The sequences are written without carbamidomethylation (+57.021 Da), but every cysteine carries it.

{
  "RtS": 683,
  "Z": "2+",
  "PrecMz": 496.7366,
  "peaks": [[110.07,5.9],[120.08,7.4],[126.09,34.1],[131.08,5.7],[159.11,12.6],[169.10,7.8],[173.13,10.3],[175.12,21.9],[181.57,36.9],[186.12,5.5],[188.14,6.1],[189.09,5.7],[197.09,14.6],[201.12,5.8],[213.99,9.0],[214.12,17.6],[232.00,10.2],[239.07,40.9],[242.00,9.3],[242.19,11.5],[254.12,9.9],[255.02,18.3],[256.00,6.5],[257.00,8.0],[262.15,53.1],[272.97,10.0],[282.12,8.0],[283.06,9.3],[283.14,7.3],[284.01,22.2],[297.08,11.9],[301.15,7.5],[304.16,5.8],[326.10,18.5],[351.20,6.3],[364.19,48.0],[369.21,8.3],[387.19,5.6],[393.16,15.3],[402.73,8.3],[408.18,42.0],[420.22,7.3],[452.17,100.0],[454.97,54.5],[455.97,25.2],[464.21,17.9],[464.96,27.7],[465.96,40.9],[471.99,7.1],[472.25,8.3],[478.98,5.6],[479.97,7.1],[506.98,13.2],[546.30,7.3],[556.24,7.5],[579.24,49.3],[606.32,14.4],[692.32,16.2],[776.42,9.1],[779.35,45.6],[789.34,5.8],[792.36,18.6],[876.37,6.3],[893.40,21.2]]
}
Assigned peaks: y1+ = 175.12, a2+ = 186.12, b2-NH3+ = 197.09, b2+ = 214.12, y2+ = 262.15, b3-H2O+ = 283.14, b3+ = 301.15, y4+ = 464.21, y5+ = 579.24, y6+ = 692.32, y7+ = 779.35, y8-NH3+ = 876.37, y8+ = 893.40
Possible sequences:
1. VNSIDSDSR, secure
Precursor error: +1.6 ppm
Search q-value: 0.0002
Species: Saccharomyces cerevisiae
Precursor neutral mass: 991.459 Da

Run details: The sample was sourced from Saccharomyces cerevisiae. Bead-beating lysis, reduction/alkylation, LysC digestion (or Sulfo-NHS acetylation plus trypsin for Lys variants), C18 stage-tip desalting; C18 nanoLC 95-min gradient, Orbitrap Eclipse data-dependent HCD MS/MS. Experimental condition: material: cells; medium: medium lacking leucine and uracil. Peptides were produced with trypsin as the protease. Data were collected with HCD fragmentation on Orbitrap Eclipse.